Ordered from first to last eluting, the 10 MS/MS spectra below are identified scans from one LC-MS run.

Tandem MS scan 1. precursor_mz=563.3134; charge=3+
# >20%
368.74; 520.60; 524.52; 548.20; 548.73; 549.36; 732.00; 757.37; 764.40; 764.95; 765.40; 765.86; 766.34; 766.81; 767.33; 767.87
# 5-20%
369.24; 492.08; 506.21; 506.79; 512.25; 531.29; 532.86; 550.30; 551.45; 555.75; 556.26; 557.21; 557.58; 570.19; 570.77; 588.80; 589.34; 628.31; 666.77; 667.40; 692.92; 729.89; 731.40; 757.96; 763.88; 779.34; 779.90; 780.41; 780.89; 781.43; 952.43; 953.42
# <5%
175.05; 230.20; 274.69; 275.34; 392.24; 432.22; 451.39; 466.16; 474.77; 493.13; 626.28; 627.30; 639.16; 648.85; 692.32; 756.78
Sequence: [+304.2071]-SWGTTDK[+304.2071]ER [very likely]
Error: -0.2 ppm; Protein's organism: Streptomyces formicae; Order not shown by the fragments: G3-T4, T5-K7
Fragment matches:
| m/z | ion |
|---|---|
| 175.05 | y1 |
| 555.75 | y7^2 |
| 648.85 | y8^2 |
| 392.24 | b1 |
| 368.74 | b4^2 |
| 692.92 | b7^2 |
| 757.37 | b8^2 |
| 952.43 | b6 or y5 |

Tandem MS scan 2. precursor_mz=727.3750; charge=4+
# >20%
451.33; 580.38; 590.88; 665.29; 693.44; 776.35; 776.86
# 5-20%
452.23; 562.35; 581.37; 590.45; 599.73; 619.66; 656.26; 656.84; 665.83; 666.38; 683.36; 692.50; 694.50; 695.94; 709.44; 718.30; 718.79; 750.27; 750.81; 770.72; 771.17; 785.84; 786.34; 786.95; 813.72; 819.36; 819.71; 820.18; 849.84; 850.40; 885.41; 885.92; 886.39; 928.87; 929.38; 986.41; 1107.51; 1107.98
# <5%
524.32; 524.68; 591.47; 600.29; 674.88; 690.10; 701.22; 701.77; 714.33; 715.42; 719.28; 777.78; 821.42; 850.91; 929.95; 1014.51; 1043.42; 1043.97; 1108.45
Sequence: [+304.2071]-GGHPLDTDTMIGAQASNDQLEK[+304.2071] [near certain]
Error: -1.0 ppm; Protein's organism: Streptomyces formicae; Order not shown by the fragments: G1-M10, I11-A13, S16-Q19
Fragment matches:
| m/z | ion |
|---|---|
| 451.33 | y1 |
| 580.38 | y2 |
| 693.44 | y3 |
| 665.29 | b10^2 |
| 785.84 | b13^2 |
| 850.40 | b14^2 |
| 885.92 | b15^2 |
| 1107.51 | b19^2 |
| 562.35 | y2-H2O |
| 776.86 | b13-H2O^2 |
| 452.23 | y1 M+1 |
| 581.37 | y2 M+1 |
| 694.50 | y3 M+1 |

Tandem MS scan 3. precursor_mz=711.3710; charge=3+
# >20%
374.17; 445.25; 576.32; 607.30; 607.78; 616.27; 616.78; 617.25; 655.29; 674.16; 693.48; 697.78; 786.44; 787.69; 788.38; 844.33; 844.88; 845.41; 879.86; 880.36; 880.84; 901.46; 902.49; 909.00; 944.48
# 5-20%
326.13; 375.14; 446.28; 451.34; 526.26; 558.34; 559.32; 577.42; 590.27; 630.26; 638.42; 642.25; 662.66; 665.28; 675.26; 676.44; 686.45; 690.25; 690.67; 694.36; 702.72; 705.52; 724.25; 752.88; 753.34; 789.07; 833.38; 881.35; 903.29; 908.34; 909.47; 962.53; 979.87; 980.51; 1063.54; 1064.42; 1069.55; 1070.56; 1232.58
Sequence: [+304.2071]-VGDPLDPATEM[+15.9949]GALAGAAR [near certain]
Error: +0.4 ppm; Protein's organism: Streptomyces formicae; Order not shown by the fragments: V1-D3, P4-L5, P7-A8, G12-A13, A17-R19
Fragment matches:
| m/z | ion |
|---|---|
| 374.17 | y4 |
| 445.25 | y5 |
| 558.34 | y6 |
| 686.45 | y8 |
| 833.38 | y9 |
| 962.53 | y10 |
| 1063.54 | y11 |
| 616.27 | y13^2 |
| 674.16 | y14^2 |
| 576.32 | b3 |
| 786.44 | b5 |
| 901.46 | b6 |
| 1069.55 | b8 |
| 788.38 | b13^2 |
| 844.88 | b14^2 |
| 880.36 | b15^2 |
| 908.34 | b16^2 |
| 980.51 | b7-H2O |
| 705.52 | precursor-H2O^3 |
| 375.14 | y4 M+1 |
| 446.28 | y5 M+1 |
| 577.42 | b3 M+1 |
| 902.49 | b6 M+1 |

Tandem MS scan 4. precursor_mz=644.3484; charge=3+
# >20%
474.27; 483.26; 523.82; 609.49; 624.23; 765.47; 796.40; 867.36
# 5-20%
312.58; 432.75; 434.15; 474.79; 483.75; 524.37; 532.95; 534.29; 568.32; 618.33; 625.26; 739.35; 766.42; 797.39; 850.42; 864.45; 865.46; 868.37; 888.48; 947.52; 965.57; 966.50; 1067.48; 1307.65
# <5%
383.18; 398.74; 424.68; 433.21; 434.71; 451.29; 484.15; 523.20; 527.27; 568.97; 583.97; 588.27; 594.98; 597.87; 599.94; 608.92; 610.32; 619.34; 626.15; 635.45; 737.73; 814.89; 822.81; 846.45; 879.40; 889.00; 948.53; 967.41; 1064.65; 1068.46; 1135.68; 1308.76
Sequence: [+304.2071]-VVDFVTVAGDPSHAGR [near certain]
Error: +0.0 ppm; Protein's organism: Streptomyces formicae; Order not shown by the fragments: V1-D3, S12-H13, A14-R16
Fragment matches:
| m/z | ion |
|---|---|
| 527.27 | y5 |
| 624.23 | y6 |
| 312.58 | y6^2 |
| 739.35 | y7 |
| 796.40 | y8 |
| 398.74 | y8^2 |
| 867.36 | y9 |
| 434.15 | y9^2 |
| 966.50 | y10 |
| 483.75 | y10^2 |
| 1067.48 | y11 |
| 534.29 | y11^2 |
| 583.97 | y12^2 |
| 618.33 | b3 |
| 765.47 | b4 |
| 864.45 | b5 |
| 965.57 | b6 |
| 1064.65 | b7 |
| 1135.68 | b8 |
| 568.32 | b8^2 |
| 1307.65 | b10 |
| 814.89 | b13^2 |
| 474.79 | y10-H2O^2 |
| 846.45 | b5-H2O |
| 947.52 | b6-H2O |
| 432.75 | b5^2 or y13-H2O^3 |
| 619.34 | b3 M+1 |
| 625.26 | y6 M+1 |
| 766.42 | b4 M+1 |
| 797.39 | y8 M+1 |
| 865.46 | b5 M+1 |
| 868.37 | y9 M+1 |
| 948.53 | b6-H2O M+1 |
| 967.41 | y10 M+1 |
| 1068.46 | y11 M+1 |
| 1308.76 | b10 M+1 |

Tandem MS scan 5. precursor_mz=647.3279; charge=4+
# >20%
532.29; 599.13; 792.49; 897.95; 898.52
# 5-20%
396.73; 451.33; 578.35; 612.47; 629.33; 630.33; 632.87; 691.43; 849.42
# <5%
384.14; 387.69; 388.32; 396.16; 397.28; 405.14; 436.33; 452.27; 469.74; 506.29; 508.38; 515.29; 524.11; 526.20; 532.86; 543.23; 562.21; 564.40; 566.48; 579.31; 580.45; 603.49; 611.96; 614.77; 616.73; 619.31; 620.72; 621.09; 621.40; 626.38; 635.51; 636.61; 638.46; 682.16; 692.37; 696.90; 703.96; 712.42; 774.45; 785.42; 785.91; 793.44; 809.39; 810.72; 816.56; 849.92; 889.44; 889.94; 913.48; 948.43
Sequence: [+304.2071]-SEGLTPGAYFHALEEHPDGVR [near certain]
Error: -0.4 ppm; Protein's organism: Streptomyces formicae; Order not shown by the fragments: S1-G3, G7-A8, H11-H16, P17-R21
Fragment matches:
| m/z | ion |
|---|---|
| 543.23 | y5 |
| 630.33 | y11^2 |
| 703.96 | y12^2 |
| 785.42 | y13^2 |
| 849.42 | y15^2 |
| 897.95 | y16^2 |
| 599.13 | y16^3 |
| 632.87 | y17^3 |
| 578.35 | b3 |
| 691.43 | b4 |
| 792.49 | b5 |
| 774.45 | b5-H2O |
| 579.31 | b3 M+1 |
| 692.37 | b4 M+1 |
| 793.44 | b5 M+1 |

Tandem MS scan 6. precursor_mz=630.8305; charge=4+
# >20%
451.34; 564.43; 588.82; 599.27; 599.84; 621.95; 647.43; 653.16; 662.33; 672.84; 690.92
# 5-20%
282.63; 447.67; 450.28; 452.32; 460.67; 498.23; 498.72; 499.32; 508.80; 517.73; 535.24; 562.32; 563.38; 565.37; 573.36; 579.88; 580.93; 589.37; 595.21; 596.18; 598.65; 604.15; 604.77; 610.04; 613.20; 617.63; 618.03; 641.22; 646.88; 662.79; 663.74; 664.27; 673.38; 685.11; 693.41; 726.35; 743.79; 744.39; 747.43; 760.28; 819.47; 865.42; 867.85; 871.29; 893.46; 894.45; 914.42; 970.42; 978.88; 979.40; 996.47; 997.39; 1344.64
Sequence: [+304.2071]-WAEQTNYFPGQNSELK[+304.2071] [near certain]
Error: -0.5 ppm; Protein's organism: Streptomyces formicae; Order not shown by the fragments: W1-A2, E3-Q4, T5-N6, P9-Q11, N12-S13
Fragment matches:
| m/z | ion |
|---|---|
| 451.34 | y1 |
| 564.43 | y2 |
| 282.63 | y2^2 |
| 693.41 | y3 |
| 894.45 | y5 |
| 447.67 | y5^2 |
| 588.82 | y8^2 |
| 662.33 | y9^2 |
| 743.79 | y10^2 |
| 562.32 | b2 |
| 819.47 | b4 |
| 599.27 | b7^2 |
| 1344.64 | b8 |
| 672.84 | b8^2 |
| 914.42 | b13^2 |
| 978.88 | b14^2 |
| 579.88 | y8-H2O^2 |
| 452.32 | y1 M+1 |
| 565.37 | y2 M+1 |

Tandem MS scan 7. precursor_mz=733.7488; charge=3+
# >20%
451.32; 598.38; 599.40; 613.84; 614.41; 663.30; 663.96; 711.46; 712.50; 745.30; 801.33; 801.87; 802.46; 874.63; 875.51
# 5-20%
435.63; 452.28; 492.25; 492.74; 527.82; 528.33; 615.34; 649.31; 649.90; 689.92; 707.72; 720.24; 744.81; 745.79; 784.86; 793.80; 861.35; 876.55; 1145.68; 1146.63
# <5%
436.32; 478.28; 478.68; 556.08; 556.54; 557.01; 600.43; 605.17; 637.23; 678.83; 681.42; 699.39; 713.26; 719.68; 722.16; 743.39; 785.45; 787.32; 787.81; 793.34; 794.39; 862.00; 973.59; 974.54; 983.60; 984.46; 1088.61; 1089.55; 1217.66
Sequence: [+304.2071]-LHEEGIAGDVYLFK[+304.2071] [near certain]
Error: +0.6 ppm; Protein's organism: Streptomyces formicae; Order not shown by the fragments: L1-G5
Fragment matches:
| m/z | ion |
|---|---|
| 451.32 | y1 |
| 598.38 | y2 |
| 711.46 | y3 |
| 874.63 | y4 |
| 973.59 | y5 |
| 1088.61 | y6 |
| 1145.68 | y7 |
| 435.63 | b5^2 |
| 983.60 | b6 |
| 527.82 | b7^2 |
| 556.54 | b8^2 |
| 613.84 | b9^2 |
| 663.30 | b10^2 |
| 745.30 | b11^2 |
| 801.87 | b12^2 |
| 452.28 | y1 M+1 |
| 599.40 | y2 M+1 |
| 712.50 | y3 M+1 |

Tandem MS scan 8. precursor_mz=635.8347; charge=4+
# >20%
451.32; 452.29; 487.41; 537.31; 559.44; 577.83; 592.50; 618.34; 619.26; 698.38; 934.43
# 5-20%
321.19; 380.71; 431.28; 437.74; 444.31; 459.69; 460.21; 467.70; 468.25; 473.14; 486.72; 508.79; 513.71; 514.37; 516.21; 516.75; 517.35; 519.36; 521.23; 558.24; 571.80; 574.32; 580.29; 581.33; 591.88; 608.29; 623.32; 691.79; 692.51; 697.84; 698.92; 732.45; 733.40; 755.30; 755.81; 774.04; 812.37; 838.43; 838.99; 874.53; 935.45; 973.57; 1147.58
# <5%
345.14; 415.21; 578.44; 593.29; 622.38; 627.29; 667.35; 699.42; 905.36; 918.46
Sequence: [+304.2071]-EQGLWLDPAAEPDFSEK[+304.2071] [very likely]
Error: +0.2 ppm; Order not shown by the fragments: E1-L4, E11-F14
Fragment matches:
| m/z | ion |
|---|---|
| 451.32 | y1 |
| 580.29 | y2 |
| 667.35 | y3 |
| 578.44 | y7^2 |
| 697.84 | y10^2 |
| 755.81 | y11^2 |
| 732.45 | b4 |
| 918.46 | b5 |
| 622.38 | b8^2 |

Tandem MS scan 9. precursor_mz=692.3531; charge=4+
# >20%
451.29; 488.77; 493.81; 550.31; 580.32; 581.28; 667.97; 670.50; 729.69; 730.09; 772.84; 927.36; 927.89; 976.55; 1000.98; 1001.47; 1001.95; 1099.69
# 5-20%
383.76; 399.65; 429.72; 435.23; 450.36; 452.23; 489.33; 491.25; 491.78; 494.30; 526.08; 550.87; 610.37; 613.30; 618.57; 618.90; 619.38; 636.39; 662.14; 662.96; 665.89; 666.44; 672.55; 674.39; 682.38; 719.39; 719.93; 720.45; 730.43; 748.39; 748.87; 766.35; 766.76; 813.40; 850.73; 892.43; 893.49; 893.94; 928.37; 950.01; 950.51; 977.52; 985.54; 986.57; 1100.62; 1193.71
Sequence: [+304.2071]-YRPELTEPDDFDAFWEK[+304.2071] [near certain]
Error: -0.0 ppm; Protein's organism: Streptomyces formicae; Order not shown by the fragments: Y1-E7, P8-F11, D12-A13
Fragment matches:
| m/z | ion |
|---|---|
| 451.29 | y1 |
| 580.32 | y2 |
| 766.35 | y3 |
| 383.76 | y3^2 |
| 1099.69 | y6 |
| 550.31 | y6^2 |
| 1193.71 | b7 |
| 927.89 | b13^2 |
| 1001.47 | b14^2 |
| 748.39 | y3-H2O |
| 452.23 | y1 M+1 |
| 581.28 | y2 M+1 |
| 1100.62 | y6 M+1 |

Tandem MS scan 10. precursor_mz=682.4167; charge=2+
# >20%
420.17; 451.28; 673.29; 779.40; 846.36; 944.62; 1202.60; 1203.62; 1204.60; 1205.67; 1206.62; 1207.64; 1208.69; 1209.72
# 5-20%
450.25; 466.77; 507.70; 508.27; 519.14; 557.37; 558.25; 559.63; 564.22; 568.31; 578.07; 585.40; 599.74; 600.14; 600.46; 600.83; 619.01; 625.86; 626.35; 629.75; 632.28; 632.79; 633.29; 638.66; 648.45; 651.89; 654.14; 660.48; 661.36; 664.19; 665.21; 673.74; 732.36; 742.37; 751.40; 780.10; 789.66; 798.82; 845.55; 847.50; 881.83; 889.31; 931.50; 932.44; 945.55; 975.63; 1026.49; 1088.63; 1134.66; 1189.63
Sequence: [+304.2071]-DVLFPVLTR [near certain]
Error: -0.5 ppm; Protein's organism: Streptomyces formicae; Order not shown by the fragments: P5-V6
Fragment matches:
| m/z | ion |
|---|---|
| 585.40 | y5 |
| 732.36 | y6 |
| 845.55 | y7 |
| 944.62 | y8 |
| 420.17 | b1 |
| 519.14 | b2 |
| 632.28 | b3 |
| 779.40 | b4 |
| 975.63 | b6 |
| 1088.63 | b7 |
| 1189.63 | b8 |
| 568.31 | y5-NH3 |
| 673.29 | precursor-H2O^2 |
| 945.55 | y8 M+1 |

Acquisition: Sample: Streptomyces formicae. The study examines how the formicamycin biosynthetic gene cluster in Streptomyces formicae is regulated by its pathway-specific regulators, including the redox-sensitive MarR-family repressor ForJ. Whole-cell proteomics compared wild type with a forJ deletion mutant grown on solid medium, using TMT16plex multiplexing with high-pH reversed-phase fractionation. The sample: material: whole-cell biomass; medium: SFM agar; time: 5 days growth. Protease for the digest: trypsin. Fragment spectra were generated by CID and measured on Orbitrap Eclipse. Low-resolution MS/MS; allow 0.5 m/z on fragment masses.